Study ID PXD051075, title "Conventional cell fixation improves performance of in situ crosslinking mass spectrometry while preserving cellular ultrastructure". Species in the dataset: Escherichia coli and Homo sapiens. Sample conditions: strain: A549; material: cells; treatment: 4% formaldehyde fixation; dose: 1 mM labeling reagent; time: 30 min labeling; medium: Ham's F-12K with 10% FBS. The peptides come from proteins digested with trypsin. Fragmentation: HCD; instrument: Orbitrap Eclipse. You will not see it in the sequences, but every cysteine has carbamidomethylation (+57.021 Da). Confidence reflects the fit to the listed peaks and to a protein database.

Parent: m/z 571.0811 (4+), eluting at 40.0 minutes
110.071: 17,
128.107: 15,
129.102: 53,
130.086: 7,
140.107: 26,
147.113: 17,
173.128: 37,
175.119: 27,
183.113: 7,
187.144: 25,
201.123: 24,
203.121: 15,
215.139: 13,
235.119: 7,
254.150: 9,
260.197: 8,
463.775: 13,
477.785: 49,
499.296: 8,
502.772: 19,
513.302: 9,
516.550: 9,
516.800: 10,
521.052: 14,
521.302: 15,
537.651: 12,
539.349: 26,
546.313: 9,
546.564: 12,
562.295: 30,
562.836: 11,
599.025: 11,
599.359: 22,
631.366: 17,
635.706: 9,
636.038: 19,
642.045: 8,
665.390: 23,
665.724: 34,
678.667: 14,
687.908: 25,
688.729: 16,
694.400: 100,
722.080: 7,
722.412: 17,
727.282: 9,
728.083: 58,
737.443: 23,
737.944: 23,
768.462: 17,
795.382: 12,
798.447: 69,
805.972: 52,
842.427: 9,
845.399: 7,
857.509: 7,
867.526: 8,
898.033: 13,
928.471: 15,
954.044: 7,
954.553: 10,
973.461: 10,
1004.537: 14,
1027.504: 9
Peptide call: VTSAQK(+56.03)HVLHVQLNRPNKR
Posterior probability: 0.90
Theoretical neutral mass: 2280.2927 Da; Error: +1.1 ppm; Share of listed intensity explained: 48%; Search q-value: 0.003; Protein match: Delta(3,5)-Delta(2,4)-dienoyl-CoA isomerase, mitochondrial (ECH1, Q13011); Location: 60-78; Taxon: Homo sapiens; Measured neutral mass: 2280.295 Da; Residues whose order the peaks leave open: A4-Q5, Q12-K18
Fragment matches: H immonium 110.071; a2 173.128; y1 175.119; b2-H2O 183.113; b2 201.123; y16^4 499.296; y8^2 513.302; y17^4 521.052; y17^4 iso1 521.302; y13^3 537.651; y18^4 546.313; y18^4 iso1 546.564; y9^2 562.836; y14^3 599.025; y14^3 iso1 599.359; y10^2 631.366; y16^3 665.390; y16^3 iso1 665.724; y11^2 687.908; y17^3 694.400; y18^3 728.083; y12^2 737.443; y12^2 iso1 737.944; y13^2 805.972; y14^2 898.033